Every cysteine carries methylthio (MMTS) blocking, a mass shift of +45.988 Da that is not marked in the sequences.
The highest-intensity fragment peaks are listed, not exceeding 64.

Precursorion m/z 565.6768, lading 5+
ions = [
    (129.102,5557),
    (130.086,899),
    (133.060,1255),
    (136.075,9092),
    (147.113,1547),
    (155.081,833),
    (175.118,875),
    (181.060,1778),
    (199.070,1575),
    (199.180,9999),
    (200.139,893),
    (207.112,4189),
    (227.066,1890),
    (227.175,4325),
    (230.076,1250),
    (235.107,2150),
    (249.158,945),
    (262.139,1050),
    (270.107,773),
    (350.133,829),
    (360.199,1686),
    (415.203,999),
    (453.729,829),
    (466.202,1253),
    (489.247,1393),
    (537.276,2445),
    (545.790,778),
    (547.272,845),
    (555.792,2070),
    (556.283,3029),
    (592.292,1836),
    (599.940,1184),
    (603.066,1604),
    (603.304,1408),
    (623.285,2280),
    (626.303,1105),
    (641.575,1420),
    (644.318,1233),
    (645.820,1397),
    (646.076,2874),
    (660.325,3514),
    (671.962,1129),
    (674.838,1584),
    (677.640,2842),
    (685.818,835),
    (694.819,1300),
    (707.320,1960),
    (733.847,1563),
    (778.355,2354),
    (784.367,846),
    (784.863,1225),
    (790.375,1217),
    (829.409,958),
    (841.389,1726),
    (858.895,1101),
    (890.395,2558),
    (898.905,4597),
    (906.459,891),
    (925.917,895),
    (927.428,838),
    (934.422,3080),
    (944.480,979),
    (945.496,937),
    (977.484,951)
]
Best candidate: EDGN(+0.98)GVHVVKPGDTVNDIAKAN(+0.98)GTTADK
Posterior probability: 80%
Close rivals: none found
Fragment annotation:
mz,ion
129.102,y1-H2O
130.086,y1-NH3
147.113,y1
227.066,b2-H2O
230.076,internal GN(+0.98)G
262.139,y2
270.107,internal PGD
453.729,y9++
489.247,y10++
537.276,y11-NH3++
545.790,y11++
592.292,y6
603.304,y12++
660.325,y13++
694.819,b14-H2O++
707.320,y7
778.355,y8
858.895,b17-H2O++
890.395,b9-H2O
906.459,y9
977.484,y10

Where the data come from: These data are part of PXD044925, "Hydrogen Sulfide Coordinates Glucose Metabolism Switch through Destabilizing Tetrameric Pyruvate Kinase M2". The analysed material came from Homo sapiens. Experimental condition: strain: MDA-MB-231; material: cell lysate; treatment: sodium hydrosulfide (NaHS); dose: 100 nM for 30 min; extract: anti-PKM2 immunoprecipitation. The enzyme used for digestion was trypsin. Note that fragmentation was by HCD.